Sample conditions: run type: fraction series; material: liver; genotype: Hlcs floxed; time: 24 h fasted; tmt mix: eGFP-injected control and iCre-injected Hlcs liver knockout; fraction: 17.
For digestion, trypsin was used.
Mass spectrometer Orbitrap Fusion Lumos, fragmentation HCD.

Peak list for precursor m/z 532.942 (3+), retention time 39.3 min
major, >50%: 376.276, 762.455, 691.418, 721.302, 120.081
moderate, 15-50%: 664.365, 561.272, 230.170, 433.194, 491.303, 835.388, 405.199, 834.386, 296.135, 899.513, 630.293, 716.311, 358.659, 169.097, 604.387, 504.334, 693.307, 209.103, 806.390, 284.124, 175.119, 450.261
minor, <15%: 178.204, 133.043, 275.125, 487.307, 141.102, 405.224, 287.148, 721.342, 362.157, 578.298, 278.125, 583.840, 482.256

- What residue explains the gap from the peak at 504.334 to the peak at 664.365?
  The gap equals 160.031 and corresponds to cysteine (C) with carbamidomethylation, which has a residue mass of 160.031.

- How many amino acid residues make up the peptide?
  Length: 9 residues.

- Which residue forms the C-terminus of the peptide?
  It is lysine (K).

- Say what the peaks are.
  y1 +K[TMT6plex] = 376.28, y2 +Q = 504.33, y3 +C[Carbamidomethyl] = 664.37, b3 +[TMT6plex]-ESD = 561.27, b4 +C[Carbamidomethyl] = 721.30, b5 +L = 834.39, y2-NH3 = 487.31, a4 = 693.31, a5 = 806.39, imm C(cam) = 133.04, intact tag = 230.17

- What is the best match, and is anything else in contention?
  [TMT6plex]-ESDC[Carbamidomethyl]LVC[Carbamidomethyl]QK[TMT6plex]
Probability: 99%